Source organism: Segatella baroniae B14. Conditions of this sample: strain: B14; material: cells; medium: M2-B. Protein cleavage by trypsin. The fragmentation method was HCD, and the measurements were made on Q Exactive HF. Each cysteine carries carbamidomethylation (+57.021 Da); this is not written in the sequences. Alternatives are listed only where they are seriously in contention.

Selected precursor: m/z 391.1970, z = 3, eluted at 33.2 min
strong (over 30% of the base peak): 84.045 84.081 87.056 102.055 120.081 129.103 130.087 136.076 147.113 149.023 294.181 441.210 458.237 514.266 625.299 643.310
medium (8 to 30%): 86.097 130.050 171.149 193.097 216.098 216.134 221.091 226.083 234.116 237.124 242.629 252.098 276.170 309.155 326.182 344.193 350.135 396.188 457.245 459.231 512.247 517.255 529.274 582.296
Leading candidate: KSQNAEGYFK
Chance of being right: 99%
Competing matches: -
Chemical formula: C52H78N14O17; Monoisotopic mass: 1170.5669 Da; Precursor error: +1.9 ppm; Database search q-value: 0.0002; Source protein: Uncharacterized protein (PBR_1730, D8DW09); Observed mass: 1170.569 Da
Peaks accounted for:
immonium E-H2O 84.045
immonium K-NH3 84.081
immonium N 87.056
immonium E 102.055
immonium F 120.081
y1-H2O 129.103
y1-NH3 130.087
immonium Y 136.076
y1 147.113
int GY-CO 193.097
int SQ 216.098
b2 216.134
int GY 221.091
y2-H2O 276.170
y2 294.181
b3-H2O 326.182
b3 344.193
int EGY 350.135
b4-NH3 441.210
y3 457.245
b4 458.237
b5-NH3 512.247
y4 514.266
b5 529.274
y5-H2O 625.299
y5 643.310